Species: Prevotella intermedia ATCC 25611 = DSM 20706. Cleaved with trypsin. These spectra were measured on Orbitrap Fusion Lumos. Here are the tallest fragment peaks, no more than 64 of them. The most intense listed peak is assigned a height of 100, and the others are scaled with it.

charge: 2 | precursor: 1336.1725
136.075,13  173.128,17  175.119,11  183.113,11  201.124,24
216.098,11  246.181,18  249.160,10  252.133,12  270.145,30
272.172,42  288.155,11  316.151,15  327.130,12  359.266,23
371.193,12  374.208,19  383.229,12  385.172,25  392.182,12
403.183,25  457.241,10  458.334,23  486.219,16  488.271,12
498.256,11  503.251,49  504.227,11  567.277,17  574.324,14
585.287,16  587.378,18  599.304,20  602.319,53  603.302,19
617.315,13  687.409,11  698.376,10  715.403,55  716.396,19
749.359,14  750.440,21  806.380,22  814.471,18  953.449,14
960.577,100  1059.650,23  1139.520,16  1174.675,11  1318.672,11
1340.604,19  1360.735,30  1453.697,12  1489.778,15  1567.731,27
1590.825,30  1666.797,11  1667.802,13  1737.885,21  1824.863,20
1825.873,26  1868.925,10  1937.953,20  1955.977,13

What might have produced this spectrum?
VTSLSDISMFTEGEDVPLYEVLVK, probability 99%

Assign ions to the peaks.
m/z 136.075: imm(Y)
m/z 173.128: a2+
m/z 183.113: b2-H2O+
m/z 201.124: b2+
m/z 246.181: y2+
m/z 270.145: b3-H2O+
m/z 288.155: b3+
m/z 316.151: int LSD
m/z 359.266: y3+
m/z 374.208: int PLY
m/z 383.229: b4-H2O+
m/z 392.182: int YEV
m/z 403.183: int SLSD
m/z 458.334: y4+
m/z 488.271: b5+
m/z 503.251: int PLYE
m/z 585.287: b6-H2O+
m/z 587.378: y5+
m/z 602.319: int PLYEV
m/z 603.302: b6+
m/z 698.376: b7-H2O+
m/z 715.403: int PLYEVL
m/z 750.440: y6+
m/z 960.577: y8+
m/z 1059.650: y9+
m/z 1174.675: y10+
m/z 1360.735: y12+
m/z 1489.778: y13+
m/z 1590.825: y14+
m/z 1737.885: y15+
m/z 1868.925: y16+
m/z 1937.953: y17-H2O+
m/z 1955.977: y17+
Probable co-eluting peptide: YINTQLLGTVNLSNWFGGYAGEPR (2+), giving y1+ 175.119, y2+ 272.172, y7+ 749.359, y8+ 806.380, y9+ 953.449, y10+ 1139.520, y12+ 1340.604, y14+ 1567.731, y15+ 1666.797, y17+ 1824.863